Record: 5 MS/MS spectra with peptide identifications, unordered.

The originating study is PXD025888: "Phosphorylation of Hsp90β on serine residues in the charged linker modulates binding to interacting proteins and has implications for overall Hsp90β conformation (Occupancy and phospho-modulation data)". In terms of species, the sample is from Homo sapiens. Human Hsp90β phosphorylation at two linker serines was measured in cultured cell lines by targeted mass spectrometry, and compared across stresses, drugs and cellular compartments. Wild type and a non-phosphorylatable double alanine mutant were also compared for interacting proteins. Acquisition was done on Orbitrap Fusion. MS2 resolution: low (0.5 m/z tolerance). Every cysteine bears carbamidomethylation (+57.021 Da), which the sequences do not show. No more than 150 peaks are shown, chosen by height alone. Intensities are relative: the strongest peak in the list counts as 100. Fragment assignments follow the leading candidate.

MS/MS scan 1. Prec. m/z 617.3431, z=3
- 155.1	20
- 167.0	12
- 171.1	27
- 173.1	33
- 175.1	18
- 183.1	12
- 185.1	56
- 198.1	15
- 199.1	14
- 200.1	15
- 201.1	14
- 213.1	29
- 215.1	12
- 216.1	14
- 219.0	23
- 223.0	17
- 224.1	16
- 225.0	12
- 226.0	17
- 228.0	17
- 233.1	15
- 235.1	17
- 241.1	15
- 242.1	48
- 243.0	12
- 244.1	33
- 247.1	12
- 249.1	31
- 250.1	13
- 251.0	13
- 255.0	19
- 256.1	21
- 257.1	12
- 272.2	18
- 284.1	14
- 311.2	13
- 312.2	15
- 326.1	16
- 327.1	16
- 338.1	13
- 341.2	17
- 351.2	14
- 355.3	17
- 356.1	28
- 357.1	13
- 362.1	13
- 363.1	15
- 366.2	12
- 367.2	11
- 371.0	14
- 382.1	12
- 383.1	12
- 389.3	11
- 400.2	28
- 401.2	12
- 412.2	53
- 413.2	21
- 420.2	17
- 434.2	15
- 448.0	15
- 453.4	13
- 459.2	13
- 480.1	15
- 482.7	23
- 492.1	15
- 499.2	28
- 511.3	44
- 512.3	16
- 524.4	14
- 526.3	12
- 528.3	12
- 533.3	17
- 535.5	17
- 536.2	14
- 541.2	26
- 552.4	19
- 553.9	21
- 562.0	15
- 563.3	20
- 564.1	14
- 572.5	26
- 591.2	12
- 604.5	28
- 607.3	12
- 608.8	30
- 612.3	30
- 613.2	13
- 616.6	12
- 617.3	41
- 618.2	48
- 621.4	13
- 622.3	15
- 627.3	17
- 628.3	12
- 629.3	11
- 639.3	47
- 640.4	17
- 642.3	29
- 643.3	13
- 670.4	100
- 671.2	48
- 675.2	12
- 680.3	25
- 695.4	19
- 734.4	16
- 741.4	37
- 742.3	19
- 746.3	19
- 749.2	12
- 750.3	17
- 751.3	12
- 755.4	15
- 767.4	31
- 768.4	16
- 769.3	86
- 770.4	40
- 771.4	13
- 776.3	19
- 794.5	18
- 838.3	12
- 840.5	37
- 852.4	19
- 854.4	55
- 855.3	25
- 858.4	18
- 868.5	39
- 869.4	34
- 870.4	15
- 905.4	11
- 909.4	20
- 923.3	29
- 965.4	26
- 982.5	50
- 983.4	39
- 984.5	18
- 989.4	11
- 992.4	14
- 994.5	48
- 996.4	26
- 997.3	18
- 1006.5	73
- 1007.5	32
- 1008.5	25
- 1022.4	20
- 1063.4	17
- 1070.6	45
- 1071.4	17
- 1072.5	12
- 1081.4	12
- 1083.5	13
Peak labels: 185.1 -> y1, 242.1 -> y2, 341.2 -> y3, 412.2 -> y4, 511.3 -> y5, 639.3 -> y6, 767.4 -> y7, 854.4 -> y8, 982.5 -> y9, 1081.4 -> y10, 769.3 -> b6, 868.5 -> b7, 996.4 -> b8, 1083.5 -> b9, 755.4 -> b13++, 622.3 -> y6-NH3, 670.4 -> b11++ or b5, 512.3 -> y5 M+1, 640.4 -> y6 M+1, 768.4 -> y7 M+1, 770.4 -> b6 M+1, 855.3 -> y8 M+1, 983.4 -> y9 M+1, 997.3 -> b8 M+1
Assignment: R[+10.0083]FVQEVVQSQQVAVGR[+10.0083] - 0.99
Chemical formula: C67[13C]12H132N18[15N]8O24; Organism: Homo sapiens; Residues whose order the peaks leave open: R1-V6

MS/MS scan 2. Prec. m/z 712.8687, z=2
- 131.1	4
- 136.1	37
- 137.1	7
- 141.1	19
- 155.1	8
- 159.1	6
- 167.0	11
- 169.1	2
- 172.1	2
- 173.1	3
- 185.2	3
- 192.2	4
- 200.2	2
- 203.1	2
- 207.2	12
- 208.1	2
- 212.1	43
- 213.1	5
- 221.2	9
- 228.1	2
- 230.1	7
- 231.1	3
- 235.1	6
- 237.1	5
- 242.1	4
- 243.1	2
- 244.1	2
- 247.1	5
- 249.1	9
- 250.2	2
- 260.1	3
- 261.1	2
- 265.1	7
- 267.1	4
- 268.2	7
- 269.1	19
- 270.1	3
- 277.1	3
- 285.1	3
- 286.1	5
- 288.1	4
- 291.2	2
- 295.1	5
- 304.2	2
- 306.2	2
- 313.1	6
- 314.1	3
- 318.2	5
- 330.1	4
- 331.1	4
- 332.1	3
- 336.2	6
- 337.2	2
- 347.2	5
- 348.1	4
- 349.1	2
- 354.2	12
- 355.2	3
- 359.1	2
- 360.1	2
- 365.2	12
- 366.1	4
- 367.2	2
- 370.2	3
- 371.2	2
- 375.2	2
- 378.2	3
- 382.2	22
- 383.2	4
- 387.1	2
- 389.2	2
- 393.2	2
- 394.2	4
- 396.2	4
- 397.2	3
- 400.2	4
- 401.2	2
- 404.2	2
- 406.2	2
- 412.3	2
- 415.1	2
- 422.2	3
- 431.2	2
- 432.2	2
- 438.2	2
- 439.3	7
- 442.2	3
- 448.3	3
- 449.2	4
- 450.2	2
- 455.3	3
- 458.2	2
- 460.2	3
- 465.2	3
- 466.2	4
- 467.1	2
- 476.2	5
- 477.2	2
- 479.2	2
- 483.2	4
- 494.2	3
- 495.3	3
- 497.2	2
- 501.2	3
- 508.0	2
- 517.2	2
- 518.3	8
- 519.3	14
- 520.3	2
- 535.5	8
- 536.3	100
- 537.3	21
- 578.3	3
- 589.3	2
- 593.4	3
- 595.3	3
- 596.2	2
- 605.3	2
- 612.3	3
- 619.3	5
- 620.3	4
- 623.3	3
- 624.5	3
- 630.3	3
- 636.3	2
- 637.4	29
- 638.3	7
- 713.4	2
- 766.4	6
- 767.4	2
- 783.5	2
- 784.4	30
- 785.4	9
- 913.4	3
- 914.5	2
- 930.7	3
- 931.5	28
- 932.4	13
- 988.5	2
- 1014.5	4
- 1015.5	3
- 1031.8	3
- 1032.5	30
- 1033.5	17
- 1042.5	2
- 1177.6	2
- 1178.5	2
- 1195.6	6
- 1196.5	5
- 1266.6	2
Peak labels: 155.1 -> y1, 268.2 -> y2, 382.2 -> y3, 439.3 -> y4, 536.3 -> y5, 637.4 -> y6, 784.4 -> y7, 931.5 -> y8, 1032.5 -> y9, 1195.6 -> y10, 1266.6 -> y11, 159.1 -> b2, 230.1 -> b3, 393.2 -> b4, 494.2 -> b5, 422.2 -> y4-NH3, 518.3 -> y5-H2O, 519.3 -> y5-NH3, 766.4 -> y7-H2O, 1014.5 -> y9-H2O, 141.1 -> b2-H2O, 212.1 -> b3-H2O, 476.2 -> b5-H2O, 623.3 -> b6-H2O, 131.1 -> a2, 365.2 -> a4 or y3-NH3, 136.1 -> immonium Y, 383.2 -> y3 M+1, 477.2 -> b5-H2O M+1, 520.3 -> y5-NH3 M+1, 537.3 -> y5 M+1, 638.3 -> y6 M+1, 785.4 -> y7 M+1, 932.4 -> y8 M+1, 1033.5 -> y9 M+1, 1196.5 -> y10 M+1
Assignment: GTAYTFFTPGNLK[+8.0142] - 0.99
Chemical formula: C61[13C]6H97N13[15N]2O19; Organism: Homo sapiens; Residues whose order the peaks leave open: G1-T2

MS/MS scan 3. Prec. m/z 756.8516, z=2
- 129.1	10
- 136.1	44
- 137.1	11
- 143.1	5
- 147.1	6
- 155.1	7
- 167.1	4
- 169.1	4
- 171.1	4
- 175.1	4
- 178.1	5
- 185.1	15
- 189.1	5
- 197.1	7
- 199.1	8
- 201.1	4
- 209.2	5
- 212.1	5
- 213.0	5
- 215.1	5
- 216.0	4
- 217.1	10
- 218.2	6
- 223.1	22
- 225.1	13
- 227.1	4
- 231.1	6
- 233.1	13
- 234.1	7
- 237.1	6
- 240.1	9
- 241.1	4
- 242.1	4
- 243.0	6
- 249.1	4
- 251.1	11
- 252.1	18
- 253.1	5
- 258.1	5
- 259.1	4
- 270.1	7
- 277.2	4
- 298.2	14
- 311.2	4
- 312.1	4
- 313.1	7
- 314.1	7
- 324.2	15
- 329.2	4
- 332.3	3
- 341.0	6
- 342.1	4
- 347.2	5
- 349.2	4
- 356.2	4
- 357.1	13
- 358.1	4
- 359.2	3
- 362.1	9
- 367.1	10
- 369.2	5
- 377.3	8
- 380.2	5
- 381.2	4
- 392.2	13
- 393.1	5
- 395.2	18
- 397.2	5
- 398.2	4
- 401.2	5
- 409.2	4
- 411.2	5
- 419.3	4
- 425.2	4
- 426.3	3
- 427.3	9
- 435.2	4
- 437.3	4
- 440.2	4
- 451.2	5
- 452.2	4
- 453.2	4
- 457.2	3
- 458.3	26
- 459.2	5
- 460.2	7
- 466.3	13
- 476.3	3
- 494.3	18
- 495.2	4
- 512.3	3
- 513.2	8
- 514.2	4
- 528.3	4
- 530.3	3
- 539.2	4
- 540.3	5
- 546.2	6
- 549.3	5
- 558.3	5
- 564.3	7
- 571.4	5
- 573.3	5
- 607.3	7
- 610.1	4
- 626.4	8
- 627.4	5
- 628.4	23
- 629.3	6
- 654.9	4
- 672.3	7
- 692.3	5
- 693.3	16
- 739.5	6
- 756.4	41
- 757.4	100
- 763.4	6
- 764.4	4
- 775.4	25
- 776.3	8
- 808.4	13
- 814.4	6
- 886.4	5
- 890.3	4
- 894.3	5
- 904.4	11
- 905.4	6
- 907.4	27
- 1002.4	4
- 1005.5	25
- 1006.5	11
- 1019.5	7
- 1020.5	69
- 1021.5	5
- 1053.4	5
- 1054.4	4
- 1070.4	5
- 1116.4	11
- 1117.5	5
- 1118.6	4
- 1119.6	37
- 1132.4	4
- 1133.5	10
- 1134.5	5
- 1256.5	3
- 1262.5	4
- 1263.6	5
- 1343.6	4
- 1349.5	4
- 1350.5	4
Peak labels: 155.1 -> y1, 270.1 -> y2, 357.1 -> y3, 458.3 -> y4, 571.4 -> y5, 628.4 -> y6, 775.4 -> y7, 904.4 -> y8, 1005.5 -> y9, 1133.5 -> y10, 1262.5 -> y11, 251.1 -> b2, 380.2 -> b3, 252.1 -> y2-H2O, 440.2 -> y4-H2O, 886.4 -> y8-H2O, 233.1 -> b2-H2O, 362.1 -> b3-H2O, 223.1 -> a2, 358.1 -> y3 M+1, 459.2 -> y4 M+1, 629.3 -> y6 M+1, 776.3 -> y7 M+1, 905.4 -> y8 M+1, 1006.5 -> y9 M+1, 1134.5 -> y10 M+1
Assignment: YSEQTEFGITSDK[+8.0142] - 0.99
Chemical formula: C59[13C]6H97N13[15N]2O26; Organism: Homo sapiens; Residues whose order the peaks leave open: Y1-S2

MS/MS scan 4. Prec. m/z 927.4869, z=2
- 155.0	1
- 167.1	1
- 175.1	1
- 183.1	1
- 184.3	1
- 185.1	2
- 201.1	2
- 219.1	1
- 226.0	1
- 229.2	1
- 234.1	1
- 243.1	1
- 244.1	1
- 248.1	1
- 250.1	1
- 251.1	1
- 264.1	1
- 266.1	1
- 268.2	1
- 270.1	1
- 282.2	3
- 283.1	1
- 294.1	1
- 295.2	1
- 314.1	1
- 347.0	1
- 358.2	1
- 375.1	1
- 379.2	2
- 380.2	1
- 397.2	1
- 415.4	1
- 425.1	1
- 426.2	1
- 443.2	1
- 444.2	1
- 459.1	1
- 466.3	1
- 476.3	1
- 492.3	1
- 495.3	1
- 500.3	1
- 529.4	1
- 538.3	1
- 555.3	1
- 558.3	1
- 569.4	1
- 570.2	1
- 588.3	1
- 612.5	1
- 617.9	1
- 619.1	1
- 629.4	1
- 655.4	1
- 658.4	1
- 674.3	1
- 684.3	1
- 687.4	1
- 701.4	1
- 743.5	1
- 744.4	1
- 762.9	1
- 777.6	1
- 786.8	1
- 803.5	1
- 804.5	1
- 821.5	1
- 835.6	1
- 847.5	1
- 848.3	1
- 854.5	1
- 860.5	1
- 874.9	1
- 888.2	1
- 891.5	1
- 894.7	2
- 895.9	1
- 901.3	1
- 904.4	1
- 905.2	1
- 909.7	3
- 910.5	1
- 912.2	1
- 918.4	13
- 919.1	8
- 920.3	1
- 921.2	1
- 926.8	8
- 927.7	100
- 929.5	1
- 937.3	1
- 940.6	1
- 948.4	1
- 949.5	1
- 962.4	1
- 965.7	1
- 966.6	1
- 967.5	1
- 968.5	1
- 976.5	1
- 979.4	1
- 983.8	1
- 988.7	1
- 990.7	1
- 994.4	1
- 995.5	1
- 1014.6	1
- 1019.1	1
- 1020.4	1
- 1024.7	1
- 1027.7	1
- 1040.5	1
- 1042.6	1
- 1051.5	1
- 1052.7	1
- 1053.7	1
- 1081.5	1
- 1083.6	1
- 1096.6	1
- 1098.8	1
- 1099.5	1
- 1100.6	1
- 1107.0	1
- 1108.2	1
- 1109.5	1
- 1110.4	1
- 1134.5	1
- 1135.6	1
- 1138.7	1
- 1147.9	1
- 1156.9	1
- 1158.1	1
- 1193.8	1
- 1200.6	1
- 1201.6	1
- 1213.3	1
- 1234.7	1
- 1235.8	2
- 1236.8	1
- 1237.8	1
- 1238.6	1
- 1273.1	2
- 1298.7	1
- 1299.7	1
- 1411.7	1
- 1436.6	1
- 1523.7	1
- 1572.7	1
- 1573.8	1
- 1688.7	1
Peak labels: 185.1 -> y1, 282.2 -> y2, 803.5 -> y7, 860.5 -> y8, 988.7 -> y9, 1298.7 -> y11, 1411.7 -> y12, 314.1 -> b2, 443.2 -> b3, 994.4 -> b7, 1051.5 -> b8, 1235.8 -> b10, 1436.6 -> b12, 1572.7 -> b13, 167.1 -> y1-H2O, 425.1 -> b3-H2O, 538.3 -> b4-H2O, 701.4 -> b5-H2O, 976.5 -> b7-H2O, 918.4 -> prec-H2O++, 1236.8 -> b10 M+1, 1299.7 -> y11 M+1, 1573.8 -> b13 M+1
Assignment: R[+10.0083]FELYFQGPSSNK[+8.0142]PR[+10.0083] - 0.98
Chemical formula: C65[13C]18H124N14[15N]10O23; Organism: Homo sapiens; Residues whose order the peaks leave open: R1-F2, Y5-F6, P9-S10, S11-N12

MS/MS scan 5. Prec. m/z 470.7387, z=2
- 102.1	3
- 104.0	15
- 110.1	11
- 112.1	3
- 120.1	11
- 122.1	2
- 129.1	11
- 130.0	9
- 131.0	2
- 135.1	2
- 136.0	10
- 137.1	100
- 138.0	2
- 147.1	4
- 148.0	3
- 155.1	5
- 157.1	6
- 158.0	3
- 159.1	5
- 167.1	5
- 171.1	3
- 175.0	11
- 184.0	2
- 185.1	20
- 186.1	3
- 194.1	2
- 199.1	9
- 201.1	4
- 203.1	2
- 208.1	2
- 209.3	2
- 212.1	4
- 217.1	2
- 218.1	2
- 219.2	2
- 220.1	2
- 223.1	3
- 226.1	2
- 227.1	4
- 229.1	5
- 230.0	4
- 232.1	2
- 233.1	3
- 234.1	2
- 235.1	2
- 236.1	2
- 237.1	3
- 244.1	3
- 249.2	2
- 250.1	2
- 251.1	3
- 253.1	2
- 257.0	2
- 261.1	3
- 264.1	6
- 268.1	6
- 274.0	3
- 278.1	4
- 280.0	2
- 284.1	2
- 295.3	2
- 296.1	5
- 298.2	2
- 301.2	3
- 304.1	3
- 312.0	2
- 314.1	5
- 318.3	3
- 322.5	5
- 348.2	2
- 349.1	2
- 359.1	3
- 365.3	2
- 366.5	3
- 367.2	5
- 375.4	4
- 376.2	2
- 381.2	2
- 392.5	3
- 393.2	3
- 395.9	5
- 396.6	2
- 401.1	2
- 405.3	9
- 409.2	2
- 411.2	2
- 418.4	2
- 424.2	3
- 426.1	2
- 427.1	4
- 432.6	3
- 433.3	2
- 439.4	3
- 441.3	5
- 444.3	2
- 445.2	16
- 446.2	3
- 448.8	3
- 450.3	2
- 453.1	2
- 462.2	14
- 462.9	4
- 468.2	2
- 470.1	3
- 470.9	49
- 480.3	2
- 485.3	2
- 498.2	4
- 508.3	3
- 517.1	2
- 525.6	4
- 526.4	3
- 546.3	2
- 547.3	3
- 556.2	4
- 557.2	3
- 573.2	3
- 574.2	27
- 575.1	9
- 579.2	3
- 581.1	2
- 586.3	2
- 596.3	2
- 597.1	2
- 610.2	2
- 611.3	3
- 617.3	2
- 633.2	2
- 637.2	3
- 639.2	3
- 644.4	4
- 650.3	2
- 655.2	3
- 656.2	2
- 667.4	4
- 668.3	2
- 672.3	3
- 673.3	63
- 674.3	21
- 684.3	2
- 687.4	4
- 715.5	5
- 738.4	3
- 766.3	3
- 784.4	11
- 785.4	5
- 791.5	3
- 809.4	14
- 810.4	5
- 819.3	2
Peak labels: 185.1 -> y1, 314.1 -> y2, 445.2 -> y3, 574.2 -> y4, 673.3 -> y5, 809.4 -> y6, 405.3 -> y6++, 268.1 -> b2, 367.2 -> b3, 296.1 -> y2-H2O, 427.1 -> y3-H2O, 655.2 -> y5-H2O, 251.1 -> b2-NH3, 446.2 -> y3 M+1, 575.1 -> y4 M+1, 674.3 -> y5 M+1, 810.4 -> y6 M+1
Assignment: MK[+8.0142]VEMER[+10.0083] - 0.99
Chemical formula: C25[13C]12H67N5[15N]6O12S2; Organism: Homo sapiens; Residues whose order the peaks leave open: none